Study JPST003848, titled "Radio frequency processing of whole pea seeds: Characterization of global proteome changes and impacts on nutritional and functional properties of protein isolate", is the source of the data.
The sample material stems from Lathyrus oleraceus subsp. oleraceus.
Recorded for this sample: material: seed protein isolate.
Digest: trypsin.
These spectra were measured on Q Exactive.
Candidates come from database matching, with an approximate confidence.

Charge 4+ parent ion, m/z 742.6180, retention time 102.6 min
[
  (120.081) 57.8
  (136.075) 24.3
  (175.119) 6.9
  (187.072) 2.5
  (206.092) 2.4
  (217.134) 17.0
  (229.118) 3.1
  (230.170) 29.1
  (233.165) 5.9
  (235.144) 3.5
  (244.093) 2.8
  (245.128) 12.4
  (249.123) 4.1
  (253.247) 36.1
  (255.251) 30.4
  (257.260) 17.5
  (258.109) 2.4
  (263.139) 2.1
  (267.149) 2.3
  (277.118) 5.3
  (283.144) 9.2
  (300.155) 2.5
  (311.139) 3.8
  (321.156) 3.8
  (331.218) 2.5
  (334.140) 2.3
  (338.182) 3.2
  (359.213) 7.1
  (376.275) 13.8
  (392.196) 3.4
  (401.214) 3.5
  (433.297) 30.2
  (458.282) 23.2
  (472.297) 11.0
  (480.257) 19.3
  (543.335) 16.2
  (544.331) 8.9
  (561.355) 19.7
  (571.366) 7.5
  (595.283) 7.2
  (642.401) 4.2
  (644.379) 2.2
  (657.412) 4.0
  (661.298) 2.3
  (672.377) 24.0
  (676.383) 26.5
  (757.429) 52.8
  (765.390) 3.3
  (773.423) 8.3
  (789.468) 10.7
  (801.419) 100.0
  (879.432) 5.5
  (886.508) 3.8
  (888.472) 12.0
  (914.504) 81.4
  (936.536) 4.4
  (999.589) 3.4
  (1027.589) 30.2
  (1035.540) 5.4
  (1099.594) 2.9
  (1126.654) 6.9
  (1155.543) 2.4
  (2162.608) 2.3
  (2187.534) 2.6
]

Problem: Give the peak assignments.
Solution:
- imm(F), 120.081
- imm(Y), 136.075
- y1, 175.119
- tag ion, 230.170
- internal DAA, 258.109
- internal IAD, 300.155
- y2-NH3, 321.156
- internal FEG, 334.140
- y2, 338.182
- y3-NH3, 392.196
- b1, 458.282
- y4, 480.257
- b2, 571.366
- y5, 595.283
- b3, 642.401
- b4, 757.429
- y7, 765.390
- y8, 879.432
- b5, 888.472
- b6, 1035.540
- y10, 1155.543

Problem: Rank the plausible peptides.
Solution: (tmt)-K(succ)IADMFPFFEGTVFENGIDAAYR (0.90)

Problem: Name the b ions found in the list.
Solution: b1, b2, b3, b4, b5 and b6.

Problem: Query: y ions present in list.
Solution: y1, y2, y4, y5, y7, y8 and y10.